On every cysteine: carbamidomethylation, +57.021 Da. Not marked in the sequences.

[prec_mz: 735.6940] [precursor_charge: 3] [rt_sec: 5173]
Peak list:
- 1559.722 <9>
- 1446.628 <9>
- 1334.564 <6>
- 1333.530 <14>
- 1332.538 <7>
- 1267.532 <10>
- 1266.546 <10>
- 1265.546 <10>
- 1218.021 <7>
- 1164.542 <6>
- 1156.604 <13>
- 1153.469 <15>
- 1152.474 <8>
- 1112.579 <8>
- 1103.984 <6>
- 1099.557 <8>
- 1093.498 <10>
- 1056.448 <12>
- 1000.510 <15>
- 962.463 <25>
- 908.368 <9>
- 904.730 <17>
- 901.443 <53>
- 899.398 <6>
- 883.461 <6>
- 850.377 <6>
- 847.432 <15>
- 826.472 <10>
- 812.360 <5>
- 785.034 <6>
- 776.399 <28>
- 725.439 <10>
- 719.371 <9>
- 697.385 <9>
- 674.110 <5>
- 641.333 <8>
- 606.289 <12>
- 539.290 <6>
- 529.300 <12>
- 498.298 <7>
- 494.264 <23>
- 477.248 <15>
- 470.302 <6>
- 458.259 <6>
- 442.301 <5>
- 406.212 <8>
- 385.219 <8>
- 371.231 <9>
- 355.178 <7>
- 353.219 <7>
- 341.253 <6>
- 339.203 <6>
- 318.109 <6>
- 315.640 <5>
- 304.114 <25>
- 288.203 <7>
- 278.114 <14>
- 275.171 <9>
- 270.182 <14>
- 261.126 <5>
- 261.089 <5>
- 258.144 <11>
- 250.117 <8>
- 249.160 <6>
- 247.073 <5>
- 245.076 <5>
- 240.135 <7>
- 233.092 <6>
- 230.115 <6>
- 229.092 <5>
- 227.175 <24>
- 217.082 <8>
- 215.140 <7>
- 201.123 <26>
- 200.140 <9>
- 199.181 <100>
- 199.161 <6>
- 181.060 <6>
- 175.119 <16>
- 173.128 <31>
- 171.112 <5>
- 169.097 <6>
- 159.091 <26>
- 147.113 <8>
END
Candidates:
* AKTDLPAWSAAMDAGLEAMQK (99%)
Modifications: none; Formula: C95H153N25O31S2; Calculated mass: 2204.0606 Da; Mass error: -0.2 ppm; Intensity explained: 26%; Cleavages seen: 15 of 20; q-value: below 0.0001; Neutral mass: 2204.060 Da
Peak labels:
mz,ion
147.113,y1 +K
275.171,y2 +Q
406.212,y3 +M
477.248,y4 +A
606.289,y5 +E
719.371,y6 +L
776.399,y7 +G
847.432,y8 +A
962.463,y9 +D
1093.498,y10 +M
1164.542,y11 +A
200.140,b2 +AK
529.300,b5 +TDL
697.385,b7 +PA
883.461,b8 +W
1112.579,b11 +SAA
258.144,y2-NH3
230.115,int. SAA
318.109,int. AMD
355.178,int. PAW
458.259,int. KTDL
159.091,immonium W
Probably mixed in: SIIGVVPYFPYSK/2 at m/z 735.41, with b2 201.123, b4 371.231, y4 494.264, y7 901.443, y8 1000.510, y10 1156.604

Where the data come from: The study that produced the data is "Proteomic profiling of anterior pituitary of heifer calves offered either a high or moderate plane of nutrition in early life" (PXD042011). Sample origin: Bos taurus. Conditions of this sample: material: anterior pituitary; treatment: high plane of nutrition; time: 21 weeks of age. Protease for the digest: trypsin. Acquired on Q Exactive HF with HCD.